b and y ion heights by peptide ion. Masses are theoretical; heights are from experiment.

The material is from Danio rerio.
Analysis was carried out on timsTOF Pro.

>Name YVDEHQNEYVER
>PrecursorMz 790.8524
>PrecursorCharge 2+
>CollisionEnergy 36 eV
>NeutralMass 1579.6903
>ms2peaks
{263.139, 64.2} b2
{304.162, 88.4} y2
{378.166, 83.2} b3
{403.230, 81.1} y3
{507.209, 52.6} b4
{566.293, 56.8} y4
{644.267, 100.0} b5
{695.336, 38.9} y5
{772.326, 82.1} b6
{809.379, 45.3} y6
{886.369, 23.2} b7
{937.437, 50.5} y7
{1015.412, 61.0} b8
{1074.496, 44.2} y8
{1178.475, 23.2} b9
{1203.539, 10.5} y9
{1277.543, 36.8} b10
{1318.566, 9.5} y10
{1417.634, 12.6} y11

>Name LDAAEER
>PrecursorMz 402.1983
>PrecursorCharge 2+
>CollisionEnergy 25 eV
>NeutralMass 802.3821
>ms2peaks
{229.118, 38.3} b2
{300.155, 11.7} b3
{304.162, 96.8} y2
{371.193, 61.7} b4
{433.204, 56.4} y3
{504.241, 100.0} y4
{575.278, 59.6} y5
{629.278, 48.9} b6
{690.305, 83.0} y6

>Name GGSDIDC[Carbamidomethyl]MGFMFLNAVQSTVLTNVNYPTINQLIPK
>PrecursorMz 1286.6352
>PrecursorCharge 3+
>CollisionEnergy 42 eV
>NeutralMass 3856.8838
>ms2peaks
{244.166, 100.0} y2
{357.250, 33.0} y3
{430.193, 30.0} b5
{470.334, 16.0} y4
{512.313, 49.0} y9^2
{545.220, 11.0} b6
{593.845, 34.5} y10^2
{598.392, 19.0} y5
{650.867, 28.5} y11^2
{700.401, 22.0} y12^2
{712.435, 23.0} y6
{807.946, 23.5} y14^2
{836.291, 4.5} b8
{864.488, 21.0} y15^2
{926.567, 4.5} y8
{964.546, 18.5} y17^2
{1008.062, 12.0} y18^2
{1023.620, 21.0} y9
{1072.092, 22.5} y19^2
{1121.626, 24.5} y20^2
{1157.144, 28.0} y21^2
{1171.422, 12.5} b11
{1270.708, 11.0} y23^2
{1300.726, 10.5} y11
{1344.242, 22.0} y24^2
{1399.794, 15.5} y12

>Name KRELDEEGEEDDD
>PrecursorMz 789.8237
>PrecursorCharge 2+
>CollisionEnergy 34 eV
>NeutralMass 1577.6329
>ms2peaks
{285.203, 68.8} b2
{364.099, 43.8} y3
{493.141, 18.8} y4
{527.330, 18.8} b4
{642.357, 64.6} b5
{679.205, 66.7} y6
{771.400, 22.9} b6
{900.442, 100.0} b7
{937.291, 64.6} y8
{1052.318, 20.8} y9

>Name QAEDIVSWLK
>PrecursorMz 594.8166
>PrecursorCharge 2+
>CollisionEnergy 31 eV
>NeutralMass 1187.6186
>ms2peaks
{260.197, 39.0} y2
{329.146, 21.0} b3
{444.173, 53.0} b4
{446.276, 59.0} y3
{533.308, 62.0} y4
{632.377, 100.0} y5
{745.461, 41.0} y6
{860.488, 28.0} y7
{989.530, 13.0} y8
{1060.567, 34.0} y9

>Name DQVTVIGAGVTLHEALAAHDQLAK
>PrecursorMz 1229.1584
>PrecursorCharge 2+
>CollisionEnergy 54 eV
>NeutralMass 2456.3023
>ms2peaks
{244.093, 49.2} b2
{343.161, 46.3} b3
{444.209, 56.7} b4
{459.293, 100.0} y4
{543.277, 56.7} b5
{574.320, 55.2} y5
{656.361, 38.8} b6
{711.378, 50.7} y6
{713.383, 79.1} b7
{782.416, 47.8} y7
{784.420, 79.1} b8
{853.453, 16.4} y8
{940.510, 58.2} b10
{966.537, 28.4} y9
{1037.574, 58.2} y10
{1166.616, 13.4} y11
{1420.743, 71.6} b14

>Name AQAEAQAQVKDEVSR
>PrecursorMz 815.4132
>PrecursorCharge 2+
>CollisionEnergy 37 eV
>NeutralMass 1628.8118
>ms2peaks
{262.151, 41.7} y2
{271.140, 100.0} b3
{361.219, 54.2} y3
{400.183, 38.5} b4
{471.220, 64.6} b5
{490.262, 41.7} y4
{599.278, 47.9} b6
{605.289, 45.8} y5
{670.315, 9.4} b7
{733.384, 22.9} y6
{798.374, 37.5} b8
{832.452, 21.9} y7
{897.442, 11.5} b9
{960.511, 20.8} y8
{1025.537, 11.5} b10
{1031.548, 18.8} y9
{1159.607, 21.9} y10
{1230.644, 9.4} y11
{1359.686, 10.4} y12
{1430.723, 9.4} y13

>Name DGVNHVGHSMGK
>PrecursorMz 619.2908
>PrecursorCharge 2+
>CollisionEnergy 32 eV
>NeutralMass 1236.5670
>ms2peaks
{204.134, 50.0} y2
{335.175, 23.9} y3
{386.167, 80.4} b4
{523.226, 76.1} b5
{559.266, 60.9} y5
{616.287, 82.6} y6
{622.294, 28.3} b6
{679.316, 71.7} b7
{715.356, 54.3} y7
{852.414, 80.4} y8
{966.457, 100.0} y9